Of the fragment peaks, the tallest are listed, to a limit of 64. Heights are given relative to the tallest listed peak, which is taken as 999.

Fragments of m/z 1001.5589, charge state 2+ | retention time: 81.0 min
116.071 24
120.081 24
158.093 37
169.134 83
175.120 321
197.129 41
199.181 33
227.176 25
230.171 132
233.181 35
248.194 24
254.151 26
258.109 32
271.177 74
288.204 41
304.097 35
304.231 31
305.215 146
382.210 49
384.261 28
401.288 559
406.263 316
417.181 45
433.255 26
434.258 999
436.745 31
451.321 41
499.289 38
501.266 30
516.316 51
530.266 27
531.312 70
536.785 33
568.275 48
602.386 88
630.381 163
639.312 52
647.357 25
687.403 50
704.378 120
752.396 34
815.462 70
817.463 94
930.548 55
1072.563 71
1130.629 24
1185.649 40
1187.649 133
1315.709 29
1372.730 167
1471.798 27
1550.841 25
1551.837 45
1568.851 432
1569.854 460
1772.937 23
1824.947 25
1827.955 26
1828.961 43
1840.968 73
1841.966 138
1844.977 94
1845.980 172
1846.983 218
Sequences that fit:
#1 [TMTpro]-EPVGQGEALLGMDLLR (confidence 0.99)
PTMs: a TMTpro tag on the N-terminus
Calculated monoisotopic mass: 2001.0890 Da
Error: +7.1 ppm
Backbone bonds with an ion: 14 of 15
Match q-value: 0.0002
Source protein: Secernin-2 (Scrn2, Q8VCA8)
Species: Mus musculus
Neutral mass: 2001.103 Da
Peak identities: y1-NH3 158.093, internal PV-CO 169.134, y1 175.120, internal PV 197.129, internal LL-CO 199.181, internal LL 227.176, internal PVG 254.151, internal GEA 258.109, y2-NH3 271.177, y2 288.204, internal GMD 304.097, cleaved tag 305.215, internal PVGQ 382.210, y3-NH3 384.261, y3 401.288, a1 406.263, internal LGMD 417.181, b1 434.258, y4-NH3 499.289, y4 516.316, b2 531.312, internal PVGQGE 568.275, a3 602.386, b3 630.381, y5 647.357, b4 687.403, y6 704.378, b5 815.462, y7 817.463, y8 930.548, b8 1072.563, y10 1130.629, b9 1185.649, y11 1187.649, y12 1315.709, y13 1372.730, y14 1471.798, y15-H2O 1550.841, y15-NH3 1551.837, y15 1568.851, y15+i 1569.854

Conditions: The sample comes from Mus musculus. Recorded for this sample: run type: fraction series; material: liver; fraction: 40. For digestion, trypsin was used. Setup: Orbitrap Exploris 480, HCD.